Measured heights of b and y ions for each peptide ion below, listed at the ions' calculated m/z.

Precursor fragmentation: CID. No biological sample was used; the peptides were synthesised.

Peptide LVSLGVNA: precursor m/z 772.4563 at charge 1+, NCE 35
[683.409,44.0] b7
[659.372,3.0] y7
[569.366,100.0] b6
[560.304,92.0] y6
[473.272,36.0] y5
[470.297,27.0] b5
[413.276,4.0] b4
[360.188,10.0] y4
[303.166,3.0] y3
[300.192,3.0] b3

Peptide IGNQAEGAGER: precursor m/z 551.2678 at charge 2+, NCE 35
[988.444,17.0] y10
[931.423,5.0] y9
[927.417,8.0] b10
[817.380,20.0] y8
[798.374,2.0] b9
[741.353,11.0] b8
[689.321,100.0] y7
[670.315,2.0] b7
[618.284,90.0] y6
[613.294,20.0] b6
[494.726,11.0] y10^2+
[489.242,85.0] y5
[484.251,24.0] b5
[466.215,39.0] y9^2+
[432.220,13.0] y4
[413.214,28.0] b4
[409.194,2.0] y8^2+
[361.183,43.0] y3
[304.162,5.0] y2
[285.156,10.0] b3
[175.119,8.0] y1
[171.113,2.0] b2

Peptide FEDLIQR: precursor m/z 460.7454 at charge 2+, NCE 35
[773.415,6.0] y6
[746.372,5.0] b6
[644.373,100.0] y5
[618.313,8.0] b5
[529.346,13.0] y4
[505.229,9.0] b4
[416.262,42.0] y3
[392.145,18.0] b3
[387.211,5.0] y6^2+
[303.178,16.0] y2
[277.118,43.0] b2
[175.119,12.0] y1

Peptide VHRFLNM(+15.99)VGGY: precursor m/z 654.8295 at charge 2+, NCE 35
[1127.578,3.0] b10
[1072.524,44.0] y9
[1070.556,4.0] b9
[1013.535,19.0] b8
[916.423,16.0] y8
[914.466,27.0] b7
[769.355,4.0] y7
[767.431,24.0] b6
[605.295,43.0] y10^2+
[564.293,90.0] b10^2+
[542.228,11.0] y5
[540.304,19.0] b4
[536.766,5.0] y9^2+
[535.782,89.0] b9^2+
[507.271,100.0] b8^2+
[457.737,72.0] b7^2+
[395.193,12.0] y4
[393.236,20.0] b3
[384.219,5.0] b6^2+
[327.198,1.0] b5^2+
[296.124,7.0] y3
[239.103,5.0] y2
[237.135,14.0] b2

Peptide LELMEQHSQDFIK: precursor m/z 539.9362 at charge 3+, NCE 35
[752.859,11.0] y12^2+
[744.360,4.0] b6
[737.383,1.0] y6
[688.337,100.0] y11^2+
[679.806,3.0] b11^2+
[631.795,12.0] y10^2+
[566.275,3.0] y9^2+
[522.292,2.0] y4
[501.754,1.0] y8^2+
[407.265,1.0] y3
[356.218,2.0] b3
[243.134,11.0] b2

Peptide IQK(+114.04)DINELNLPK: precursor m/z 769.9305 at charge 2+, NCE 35
[1297.711,54.0] y10
[1295.695,46.0] b10
[1182.611,11.0] b9
[1068.568,13.0] b8
[1055.573,72.0] y9
[955.484,9.0] b7
[940.546,27.0] y8
[827.462,45.0] y7
[826.442,6.0] b6
[713.419,46.0] y6
[712.399,47.0] b5
[696.878,4.0] b11^2+
[649.359,100.0] y10^2+
[648.351,5.0] b10^2+
[599.315,11.0] b4
[591.809,2.0] b9^2+
[584.377,23.0] y5
[528.290,1.0] y9^2+
[484.288,35.0] b3
[471.293,29.0] y4
[357.250,14.0] y3
[244.166,23.0] y2
[242.150,7.0] b2

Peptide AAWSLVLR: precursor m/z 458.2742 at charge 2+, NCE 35
[773.467,21.0] y6
[741.429,6.0] b7
[628.345,6.0] b6
[587.388,26.0] y5
[529.277,10.0] b5
[500.355,13.0] y4
[422.756,2.0] y7^2+
[416.193,6.0] b4
[387.271,100.0] y3
[329.161,7.0] b3
[288.203,9.0] y2
[175.119,4.0] y1
[143.081,3.0] b2

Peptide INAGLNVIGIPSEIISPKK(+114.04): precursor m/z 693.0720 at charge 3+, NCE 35
[1391.789,4.0] b14
[1282.737,3.0] y11
[1278.705,8.0] b13
[1112.631,26.0] y9
[1015.578,3.0] y8
[982.562,23.0] y18^2+
[965.578,46.0] b10
[928.546,4.0] y7
[925.541,86.0] y17^2+
[909.030,2.0] b18^2+
[890.022,39.0] y16^2+
[861.512,12.0] y15^2+
[852.494,13.0] b9
[804.970,45.0] y14^2+
[799.504,15.0] y6
[795.472,9.0] b8
[747.948,8.0] y13^2+
[698.414,6.0] y12^2+
[686.420,8.0] y5
[682.388,8.0] b7
[641.872,23.0] y11^2+
[613.361,7.0] y10^2+
[583.320,6.0] b6
[573.336,51.0] y4
[556.819,100.0] y9^2+
[508.293,1.0] y8^2+
[486.303,41.0] y3
[469.277,5.0] b5
[464.777,1.0] y7^2+
[400.255,2.0] y6^2+
[389.251,6.0] y2
[356.193,6.0] b4
[343.713,1.0] y5^2+
[299.171,7.0] b3
[261.156,4.0] y1
[243.655,3.0] y3^2+
[228.134,11.0] b2

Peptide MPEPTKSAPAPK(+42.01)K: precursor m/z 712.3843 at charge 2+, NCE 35
[1292.721,7.0] y12
[1277.656,13.0] b12
[1195.668,15.0] y11
[1107.550,4.0] b11
[1066.625,100.0] y10
[1010.498,90.0] b10
[969.573,6.0] y9
[939.460,3.0] b9
[868.525,9.0] y8
[842.408,27.0] b8
[771.371,2.0] b7
[740.430,34.0] y7
[684.339,14.0] b6
[653.398,26.0] y6
[646.864,56.0] y12^2+
[639.332,15.0] b12^2+
[598.338,20.0] y11^2+
[582.361,43.0] y5
[556.244,4.0] b5
[554.279,2.0] b11^2+
[533.816,56.0] y10^2+
[485.308,8.0] y4
[470.234,1.0] b9^2+
[455.196,2.0] b4
[434.766,4.0] y8^2+
[414.271,75.0] y3
[358.143,35.0] b3
[327.203,9.0] y6^2+
[317.218,10.0] y2
[229.101,3.0] b2

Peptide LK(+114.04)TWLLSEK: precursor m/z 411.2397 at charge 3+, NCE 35
[756.440,17.0] b5
[643.356,15.0] b4
[589.356,12.0] y5
[559.814,5.0] y8^2+
[543.303,1.0] b8^2+
[478.782,5.0] b7^2+
[476.271,100.0] y4
[457.277,2.0] b3
[438.745,5.0] y7^2+
[435.266,28.0] b6^2+
[388.221,4.0] y6^2+
[378.724,61.0] b5^2+
[363.187,51.0] y3
[356.229,19.0] b2
[322.182,11.0] b4^2+
[295.181,10.0] y5^2+
[276.155,2.0] y2
[238.639,22.0] y4^2+
[229.142,2.0] b3^2+
[147.113,1.0] y1

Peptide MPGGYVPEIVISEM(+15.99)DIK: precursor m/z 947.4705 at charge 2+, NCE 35
[1747.828,1.0] b16
[1665.840,2.0] y15
[1634.744,3.0] b15
[1608.819,1.0] y14
[1551.797,2.0] y13
[1388.734,13.0] y12
[1289.666,100.0] y11
[1192.613,2.0] y10
[1156.607,5.0] b11
[1063.570,3.0] y9
[1043.523,5.0] b10
[881.950,15.0] y16^2+
[851.418,9.0] y7
[833.424,3.0] y15^2+
[831.371,2.0] b8
[738.334,9.0] y6
[694.871,1.0] y12^2+
[651.302,1.0] y5
[645.336,1.0] y11^2+
[605.275,31.0] b6
[532.289,1.0] y9^2+
[522.259,2.0] y4
[506.207,6.0] b5
[475.747,2.0] y8^2+
[375.224,6.0] y3

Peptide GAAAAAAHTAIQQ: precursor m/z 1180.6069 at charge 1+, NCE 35
[1052.548,9.0] y11
[1034.538,87.0] b12
[981.511,4.0] y10
[910.474,5.0] y9
[906.479,100.0] b11
[839.437,5.0] y8
[793.395,38.0] b10
[768.400,7.0] y7
[722.358,28.0] b9
[697.363,17.0] y6
[621.310,17.0] b8
[560.304,1.0] y5
[484.251,3.0] b7
[413.214,2.0] b6